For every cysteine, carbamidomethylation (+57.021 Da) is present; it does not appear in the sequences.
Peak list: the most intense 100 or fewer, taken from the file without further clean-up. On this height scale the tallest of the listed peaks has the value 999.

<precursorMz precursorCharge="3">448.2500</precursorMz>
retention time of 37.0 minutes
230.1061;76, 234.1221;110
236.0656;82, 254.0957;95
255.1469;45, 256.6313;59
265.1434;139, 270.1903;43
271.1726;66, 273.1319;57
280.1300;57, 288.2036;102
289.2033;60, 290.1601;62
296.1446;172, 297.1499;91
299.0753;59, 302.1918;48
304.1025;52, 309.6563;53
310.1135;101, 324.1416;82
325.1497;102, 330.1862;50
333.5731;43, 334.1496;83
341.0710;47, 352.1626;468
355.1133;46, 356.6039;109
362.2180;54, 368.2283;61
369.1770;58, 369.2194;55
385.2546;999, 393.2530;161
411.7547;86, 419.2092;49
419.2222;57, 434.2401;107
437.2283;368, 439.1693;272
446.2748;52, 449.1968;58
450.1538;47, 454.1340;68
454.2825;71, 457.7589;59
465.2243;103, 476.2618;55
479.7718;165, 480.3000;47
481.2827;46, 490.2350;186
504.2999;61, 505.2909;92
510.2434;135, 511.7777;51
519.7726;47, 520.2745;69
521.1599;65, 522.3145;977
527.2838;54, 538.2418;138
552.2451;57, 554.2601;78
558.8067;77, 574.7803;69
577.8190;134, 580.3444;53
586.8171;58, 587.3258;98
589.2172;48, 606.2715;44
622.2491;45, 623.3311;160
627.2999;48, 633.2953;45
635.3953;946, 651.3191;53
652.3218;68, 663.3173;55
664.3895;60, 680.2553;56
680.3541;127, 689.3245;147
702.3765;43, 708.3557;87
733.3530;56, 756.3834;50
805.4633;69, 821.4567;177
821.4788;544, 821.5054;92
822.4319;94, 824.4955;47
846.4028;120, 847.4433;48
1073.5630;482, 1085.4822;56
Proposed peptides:
1. GLVDHWLHPIR	99%
Modifications: none; Formula: C63H95N19O14; Precursor error: -1.8 ppm; Intensity explained: 51%; Neutral mass: 1341.728 Da
Matched peaks: 270.1903 -> y2-H2O, 271.1726 -> y2-NH3, 288.2036 -> y2, 352.1626 -> internal VDH, 368.2283 -> y3-NH3, 385.2546 -> y3, 437.2283 -> internal HWL, 439.1693 -> internal DHW, 479.7718 -> y7++, 504.2999 -> y4-H2O, 505.2909 -> y4-NH3, 522.3145 -> y4, 538.2418 -> internal VDHW, 577.8190 -> y9-H2O++, 586.8171 -> y9++, 635.3953 -> y5, 680.3541 -> a6, 708.3557 -> b6, 821.4788 -> y6, 1073.5630 -> y8

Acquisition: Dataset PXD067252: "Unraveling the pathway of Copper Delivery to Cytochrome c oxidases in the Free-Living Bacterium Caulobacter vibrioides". Sample species: Caulobacter vibrioides NA1000. Recorded for this sample: strain: NA1000; material: whole cells. Digestion protease: trypsin. Mass spectrometer: timsTOF Pro.